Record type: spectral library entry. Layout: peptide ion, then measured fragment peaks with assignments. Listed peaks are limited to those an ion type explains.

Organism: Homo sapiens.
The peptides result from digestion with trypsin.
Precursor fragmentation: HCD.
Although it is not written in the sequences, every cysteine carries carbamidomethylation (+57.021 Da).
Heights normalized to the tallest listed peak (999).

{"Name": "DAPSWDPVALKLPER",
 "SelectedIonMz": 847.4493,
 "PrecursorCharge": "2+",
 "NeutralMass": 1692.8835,
 "Mz": [157.098, 159.077, 159.092, 167.082, 169.133, 175.119, 185.092, 197.130, 268.166, 384.190, 401.213, 486.200, 514.298, 642.394, 755.477, 826.510, 1022.637, 1137.662],
 "intensity": [82, 58, 255, 50, 66, 176, 234, 71, 86, 71, 213, 507, 185, 78, 181, 226, 999, 107],
 "assignment": ["PS-CO internal", "a2", "imm W", "PS-H2O internal", "PV-CO internal", "y1", "PS internal", "PV internal", "PVA internal", "y3-NH3", "y3", "PSWD internal", "y4", "y5", "y6", "y7", "y9", "y10"]}
P(correct): 99%